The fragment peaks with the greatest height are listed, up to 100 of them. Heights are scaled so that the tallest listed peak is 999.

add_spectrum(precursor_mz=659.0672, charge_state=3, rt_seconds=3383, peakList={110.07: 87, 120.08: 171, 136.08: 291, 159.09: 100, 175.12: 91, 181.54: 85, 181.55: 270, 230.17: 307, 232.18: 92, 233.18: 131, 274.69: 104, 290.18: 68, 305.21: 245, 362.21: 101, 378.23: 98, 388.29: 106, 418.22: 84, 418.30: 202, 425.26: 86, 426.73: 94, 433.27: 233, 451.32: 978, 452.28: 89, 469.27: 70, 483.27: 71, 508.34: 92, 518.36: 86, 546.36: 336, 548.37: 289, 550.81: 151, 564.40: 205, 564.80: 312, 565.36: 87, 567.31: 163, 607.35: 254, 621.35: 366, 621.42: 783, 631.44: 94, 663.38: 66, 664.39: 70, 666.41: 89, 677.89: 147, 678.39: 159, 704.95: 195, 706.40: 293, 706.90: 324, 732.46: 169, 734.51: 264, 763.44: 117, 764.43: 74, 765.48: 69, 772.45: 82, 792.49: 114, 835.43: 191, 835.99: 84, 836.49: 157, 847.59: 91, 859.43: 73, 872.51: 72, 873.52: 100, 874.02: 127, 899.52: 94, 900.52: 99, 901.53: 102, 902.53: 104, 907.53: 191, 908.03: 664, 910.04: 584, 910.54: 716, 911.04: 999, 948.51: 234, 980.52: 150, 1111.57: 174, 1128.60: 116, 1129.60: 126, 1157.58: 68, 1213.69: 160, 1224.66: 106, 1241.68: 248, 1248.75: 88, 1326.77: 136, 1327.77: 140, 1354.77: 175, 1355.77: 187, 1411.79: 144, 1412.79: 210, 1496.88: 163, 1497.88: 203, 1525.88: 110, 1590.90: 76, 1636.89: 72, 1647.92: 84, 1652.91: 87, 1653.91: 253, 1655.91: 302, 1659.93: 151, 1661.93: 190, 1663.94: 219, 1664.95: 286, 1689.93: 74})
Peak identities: {"immonium F": 120.08, "immonium Y": 136.08, "cleaved tag": 305.21, "b3²⁺": 362.21, "b4-NH3²⁺": 418.22, "b4²⁺": 426.73, "y1": 451.32, "b1": 452.28, "b5²⁺": 483.27, "y2": 564.40, "b6²⁺": 564.80, "b2": 567.31, "b7²⁺": 621.35, "y3": 621.42, "b8²⁺": 677.89, "b8²⁺ 13C": 678.39, "y9²⁺": 704.95, "b9²⁺": 706.40, "b9²⁺ 13C": 706.90, "y4": 734.51, "b4-NH3": 835.43, "y5": 847.59, "b5-NH3": 948.51, "b6-NH3": 1111.57, "b6": 1128.60, "b6 13C": 1129.60, "a7": 1213.69, "b7-NH3": 1224.66, "b7": 1241.68, "a8": 1326.77, "a8 13C": 1327.77, "b8": 1354.77, "b8 13C": 1355.77, "b9": 1411.79, "b9 13C": 1412.79}
Match: [TMTpro]-FDRELYLIGIK[TMTpro] - 99%
PTMs: a TMTpro tag on the N-terminus and a TMTpro tag on K11; Calculated monoisotopic mass: 1974.1799 Da; Error: -0.1 ppm; Matched intensity: 41%; Bonds covered: 10 of 10; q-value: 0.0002; From protein: Phosphatidylinositol polyphosphate 5-phosphatase type IV (Inpp5e, Q9JII1); Taxon: Mus musculus; Neutral mass: 1974.180 Da; Order not fixed by the main ion series: none

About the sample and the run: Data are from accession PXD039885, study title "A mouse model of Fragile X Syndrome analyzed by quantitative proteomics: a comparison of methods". The sample derives from Mus musculus. Recorded for this sample: material: cerebellum; tmt mix: wild type and Fmr1 knockout. The protein sample was treated with trypsin for digestion. Setup: Orbitrap Eclipse, HCD.